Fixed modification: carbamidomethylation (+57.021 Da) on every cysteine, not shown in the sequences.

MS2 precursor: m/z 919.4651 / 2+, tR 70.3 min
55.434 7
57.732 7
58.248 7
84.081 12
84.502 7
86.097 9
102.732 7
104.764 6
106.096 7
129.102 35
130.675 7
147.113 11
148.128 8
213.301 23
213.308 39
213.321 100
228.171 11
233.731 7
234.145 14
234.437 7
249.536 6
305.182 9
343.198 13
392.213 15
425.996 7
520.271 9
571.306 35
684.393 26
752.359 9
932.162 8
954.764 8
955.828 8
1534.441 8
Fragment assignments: 147.113 is y1 | 234.145 is y2 | 305.182 is y3 | 392.213 is y4 | 520.271 is y5 | 752.359 is y7 | 228.171 is b2 | 343.198 is b3 | 571.306 is b5 | 684.393 is b6 | 129.102 is y1-H2O | 84.081 is immonium K-NH3 | 86.097 is immonium L/I
Shortlist:
- KVDEVISSLDTMQSASK, firm
Monoisotopic mass: 1836.9139 Da
Mass error: +1.0 ppm
Cleavages seen: 10 of 16
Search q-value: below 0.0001
Species: Cryptococcus neoformans
Observed mass: 1836.916 Da
Order taken from the database: K1-V2, E4-V5, S7-D10, T11-M12

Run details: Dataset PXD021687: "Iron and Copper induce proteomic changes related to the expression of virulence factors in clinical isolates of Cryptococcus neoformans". The sample derives from Cryptococcus neoformans VNI. Sample conditions: strain: clinical isolate 2807 (VNI); material: cytoplasmic protein extract of yeast cells; medium: minimal medium. The peptides come from proteins digested with trypsin. Instrument of acquisition: Q Exactive HF.